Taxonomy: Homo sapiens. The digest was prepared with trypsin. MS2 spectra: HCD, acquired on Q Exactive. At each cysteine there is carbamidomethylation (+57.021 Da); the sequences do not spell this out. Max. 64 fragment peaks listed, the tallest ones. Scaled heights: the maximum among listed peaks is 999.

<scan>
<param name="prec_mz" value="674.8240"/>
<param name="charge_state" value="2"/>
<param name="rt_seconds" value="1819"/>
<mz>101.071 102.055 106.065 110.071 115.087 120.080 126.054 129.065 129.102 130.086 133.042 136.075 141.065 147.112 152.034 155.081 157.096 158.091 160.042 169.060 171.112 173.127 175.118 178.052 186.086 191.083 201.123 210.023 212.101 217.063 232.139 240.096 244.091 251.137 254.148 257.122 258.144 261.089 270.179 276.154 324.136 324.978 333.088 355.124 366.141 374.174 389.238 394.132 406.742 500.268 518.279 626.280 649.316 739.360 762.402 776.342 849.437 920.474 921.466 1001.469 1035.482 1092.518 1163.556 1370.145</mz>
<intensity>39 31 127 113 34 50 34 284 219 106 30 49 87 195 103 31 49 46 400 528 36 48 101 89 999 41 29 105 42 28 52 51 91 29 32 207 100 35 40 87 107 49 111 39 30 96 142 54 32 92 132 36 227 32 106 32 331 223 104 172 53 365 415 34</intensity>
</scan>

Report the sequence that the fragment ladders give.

Neutral mass 1347.633 Da (precursor m/z 674.8240, 2+).

y ladder (C-terminus first), start = water + proton (19.018):
y1 147.112: +128.094 = K
y2 276.154: +129.042 = E
y3 389.238: +113.084 = L/I
y4 518.279: +129.041 = E
y5 649.316: +131.037 = M
y6 762.402: +113.086 = L/I
y7 849.437: +87.035 = S
y8 920.474: +71.037 = A
y10 1092.518: +172.044 = possibly D + G (order not shown)
y11 1163.556: +71.038 = A
MH+ minus the last y ion: 185.08 = possibly A + N, or G + Q (order not shown)

Beginning at a proton (1.007), read the b ions from the N-terminus:
b2 186.086: +185.079 = possibly A + N, or G + Q (order not shown)
b3 257.122: +71.036 = A

That gives {185.079}A{172.044}ASLMELEK; these steps do not settle the rest. Mass does not tell L from I, so L stands for either.

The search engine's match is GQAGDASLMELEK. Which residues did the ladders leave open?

GQ weighs 185.080, for the gap of 185.079.
GD weighs 172.048, for the gap of 172.044.
Whole peptide: calculated 1347.634 Da, measured 1347.633.

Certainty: high
Labelled peaks: b2 186.086; b2-17 169.060; y11 1163.556; y10 1092.518; y7 849.437; int AG 129.065; y5 649.316; y8 920.474; y1-18 129.102; b3 257.122; y1 147.112; y3 389.238; y4 518.279; y1-17 130.086; y6 762.402; y2-18 258.144; int LME 374.174; y4-18 500.268; int AGD 244.091; y2 276.154; b3-17 240.096; int SL-28 173.127; a2 158.091; immonium Q 101.071; int ME 261.089; immonium E 102.055; int SL 201.123